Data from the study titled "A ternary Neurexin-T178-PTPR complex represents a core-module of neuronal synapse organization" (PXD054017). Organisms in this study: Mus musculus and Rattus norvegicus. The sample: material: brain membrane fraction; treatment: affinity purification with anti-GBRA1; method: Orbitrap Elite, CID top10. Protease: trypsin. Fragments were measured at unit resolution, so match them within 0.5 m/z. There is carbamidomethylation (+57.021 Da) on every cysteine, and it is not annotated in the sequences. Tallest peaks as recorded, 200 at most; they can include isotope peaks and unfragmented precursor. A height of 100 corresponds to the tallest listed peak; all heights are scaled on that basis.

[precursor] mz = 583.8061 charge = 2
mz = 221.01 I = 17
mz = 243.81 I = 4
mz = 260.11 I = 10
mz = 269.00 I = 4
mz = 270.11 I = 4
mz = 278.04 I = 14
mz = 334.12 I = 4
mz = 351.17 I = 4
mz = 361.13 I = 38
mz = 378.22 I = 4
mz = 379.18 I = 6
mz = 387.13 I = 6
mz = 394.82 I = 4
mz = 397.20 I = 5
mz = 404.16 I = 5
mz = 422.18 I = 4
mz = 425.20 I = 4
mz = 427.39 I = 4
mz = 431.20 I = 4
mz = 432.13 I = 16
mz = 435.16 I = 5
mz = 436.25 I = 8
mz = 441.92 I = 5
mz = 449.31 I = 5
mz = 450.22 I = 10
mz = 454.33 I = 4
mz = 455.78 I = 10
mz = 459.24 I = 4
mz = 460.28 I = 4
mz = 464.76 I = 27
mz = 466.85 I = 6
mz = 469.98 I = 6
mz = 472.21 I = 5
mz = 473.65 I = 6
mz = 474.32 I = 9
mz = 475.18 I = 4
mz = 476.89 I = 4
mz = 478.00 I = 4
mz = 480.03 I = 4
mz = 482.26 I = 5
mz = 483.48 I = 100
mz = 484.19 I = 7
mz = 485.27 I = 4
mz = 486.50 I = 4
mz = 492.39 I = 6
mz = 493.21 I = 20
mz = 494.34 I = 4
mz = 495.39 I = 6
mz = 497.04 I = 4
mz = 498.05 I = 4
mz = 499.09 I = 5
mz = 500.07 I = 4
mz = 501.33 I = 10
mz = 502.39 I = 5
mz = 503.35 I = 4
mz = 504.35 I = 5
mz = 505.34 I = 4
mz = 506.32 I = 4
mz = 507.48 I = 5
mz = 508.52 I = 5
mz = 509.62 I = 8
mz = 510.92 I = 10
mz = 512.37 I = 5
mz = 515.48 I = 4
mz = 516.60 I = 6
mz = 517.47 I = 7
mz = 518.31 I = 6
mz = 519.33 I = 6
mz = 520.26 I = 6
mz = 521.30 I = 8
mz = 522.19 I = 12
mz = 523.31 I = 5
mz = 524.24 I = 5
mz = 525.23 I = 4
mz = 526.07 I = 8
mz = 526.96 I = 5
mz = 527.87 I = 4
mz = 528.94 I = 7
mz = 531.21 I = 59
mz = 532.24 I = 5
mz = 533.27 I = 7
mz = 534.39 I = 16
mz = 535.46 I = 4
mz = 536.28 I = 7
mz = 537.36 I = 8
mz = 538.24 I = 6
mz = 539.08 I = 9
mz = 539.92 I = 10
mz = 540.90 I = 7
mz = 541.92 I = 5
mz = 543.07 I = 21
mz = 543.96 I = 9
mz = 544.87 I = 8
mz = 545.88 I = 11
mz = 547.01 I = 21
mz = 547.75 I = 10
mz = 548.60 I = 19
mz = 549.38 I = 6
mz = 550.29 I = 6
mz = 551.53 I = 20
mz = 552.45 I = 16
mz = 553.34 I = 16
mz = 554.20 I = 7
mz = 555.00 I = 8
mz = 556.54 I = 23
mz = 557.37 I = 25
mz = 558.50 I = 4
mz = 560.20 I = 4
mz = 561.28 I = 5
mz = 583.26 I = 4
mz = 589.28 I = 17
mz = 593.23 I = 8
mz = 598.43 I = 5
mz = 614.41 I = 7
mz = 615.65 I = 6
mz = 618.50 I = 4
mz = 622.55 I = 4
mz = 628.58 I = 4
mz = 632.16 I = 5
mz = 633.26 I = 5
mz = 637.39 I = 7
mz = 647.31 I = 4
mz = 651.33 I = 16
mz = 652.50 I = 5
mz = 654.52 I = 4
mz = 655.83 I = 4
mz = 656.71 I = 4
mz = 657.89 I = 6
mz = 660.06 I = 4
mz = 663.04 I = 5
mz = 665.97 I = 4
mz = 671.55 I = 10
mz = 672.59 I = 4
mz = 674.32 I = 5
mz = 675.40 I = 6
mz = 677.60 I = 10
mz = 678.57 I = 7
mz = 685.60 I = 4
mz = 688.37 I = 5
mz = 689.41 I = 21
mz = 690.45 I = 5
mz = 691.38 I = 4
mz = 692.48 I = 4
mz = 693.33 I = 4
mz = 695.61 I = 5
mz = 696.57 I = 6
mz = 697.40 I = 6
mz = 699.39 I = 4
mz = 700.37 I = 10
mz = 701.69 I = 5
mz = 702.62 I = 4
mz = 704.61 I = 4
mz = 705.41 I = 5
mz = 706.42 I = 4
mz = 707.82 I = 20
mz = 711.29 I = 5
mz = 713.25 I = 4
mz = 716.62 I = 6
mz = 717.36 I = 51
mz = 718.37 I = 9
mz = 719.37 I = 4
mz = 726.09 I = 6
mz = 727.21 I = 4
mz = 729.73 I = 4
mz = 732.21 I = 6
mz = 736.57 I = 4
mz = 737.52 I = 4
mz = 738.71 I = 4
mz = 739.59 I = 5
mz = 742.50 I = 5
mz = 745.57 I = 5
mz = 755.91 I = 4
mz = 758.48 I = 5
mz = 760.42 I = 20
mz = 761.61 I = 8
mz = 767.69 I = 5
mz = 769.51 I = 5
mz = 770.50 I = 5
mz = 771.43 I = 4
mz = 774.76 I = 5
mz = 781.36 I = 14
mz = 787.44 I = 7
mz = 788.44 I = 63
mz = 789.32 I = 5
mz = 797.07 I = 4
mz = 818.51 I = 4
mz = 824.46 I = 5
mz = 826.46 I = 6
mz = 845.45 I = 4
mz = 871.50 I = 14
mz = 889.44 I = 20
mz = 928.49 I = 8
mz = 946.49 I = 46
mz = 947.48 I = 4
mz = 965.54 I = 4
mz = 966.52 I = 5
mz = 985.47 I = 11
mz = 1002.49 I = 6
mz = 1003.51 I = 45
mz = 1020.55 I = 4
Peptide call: YGGTAQS(fo)LTLK
P(correct): 0.65
Other possibilities: YGGTAQSLT(fo)LK, 0.25
These differ only in where the modification sits.
Observed mass: 1165.598 Da
Peaks accounted for for the leading candidate: 260.11 is y(2), 474.32 is y(4), 589.28 is y(5), 717.36 is y(6), 788.44 is y(7), 889.44 is y(8), 946.49 is y(9), 1003.51 is y(10), 221.01 is b(2), 278.04 is b(3), 379.18 is b(4), 450.22 is b(5), 700.37 is y(6)-17, 985.47 is y(10)-18, 432.13 is b(5)-18, 560.20 is b(6)-18, 361.13 is y(3) or b(4)-18, 718.37 is y(6) 13C, 947.48 is y(9) 13C